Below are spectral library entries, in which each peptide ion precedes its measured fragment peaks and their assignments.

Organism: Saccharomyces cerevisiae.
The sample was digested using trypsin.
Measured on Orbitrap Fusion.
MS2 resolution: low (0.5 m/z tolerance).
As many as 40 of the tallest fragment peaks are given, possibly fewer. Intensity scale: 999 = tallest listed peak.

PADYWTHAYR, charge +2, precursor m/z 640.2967
284.11 205 b3
329.22 127
338.20 93 y2
375.15 139
386.23 365
409.26 128 y3
419.19 139 a4
447.18 145 b4
468.08 109
485.32 595
486.28 165
499.34 141
505.09 310
527.06 337
546.32 245 y4
556.25 162 y8^2+
591.55 177
605.15 294
621.99 999
622.95 786
624.04 229
631.06 612 prec-18^2+
632.02 290
647.39 355 y5
689.42 214
690.37 94
745.41 86
776.43 392
777.50 220
783.56 274
794.39 261
833.48 310 y6
834.46 156 y6 isotope
847.52 133
848.53 88
871.46 85 b7
894.57 263
896.58 117
996.58 147 y7
1111.51 107 y8
Confidence: confident